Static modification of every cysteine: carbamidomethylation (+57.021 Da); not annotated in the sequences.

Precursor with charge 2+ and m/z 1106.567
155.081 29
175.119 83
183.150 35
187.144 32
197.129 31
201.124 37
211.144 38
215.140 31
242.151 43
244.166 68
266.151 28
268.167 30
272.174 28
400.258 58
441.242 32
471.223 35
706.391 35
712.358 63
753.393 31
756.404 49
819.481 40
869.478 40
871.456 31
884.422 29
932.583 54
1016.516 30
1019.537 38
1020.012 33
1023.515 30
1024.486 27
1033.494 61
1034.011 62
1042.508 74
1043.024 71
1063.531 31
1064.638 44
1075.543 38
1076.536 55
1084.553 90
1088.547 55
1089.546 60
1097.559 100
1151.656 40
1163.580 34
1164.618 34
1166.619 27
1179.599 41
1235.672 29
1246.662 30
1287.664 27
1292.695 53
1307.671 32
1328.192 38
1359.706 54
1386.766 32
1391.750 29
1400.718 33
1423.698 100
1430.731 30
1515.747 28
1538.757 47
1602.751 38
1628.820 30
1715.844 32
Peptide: IQNDIIDILLTFTQGVNEK + a calcium ion in place of two protons (+37.947 Da) (site open)
ID confidence: low
Not ruled out: nothing close
Measured neutral mass: 2211.119 Da
Explained peaks:
1023.52	y9
1515.75	y13
1628.82	y14 +I
871.46	y15++ +I
242.15	b2 +IQ
471.22	b4 +ND
1076.54	b9
1097.56	p-H2O++

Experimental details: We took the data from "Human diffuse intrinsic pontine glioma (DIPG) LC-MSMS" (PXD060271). Sample from Homo sapiens. Peptides were produced with trypsin as the protease. Spectra were recorded on Q Exactive HF using HCD fragmentation.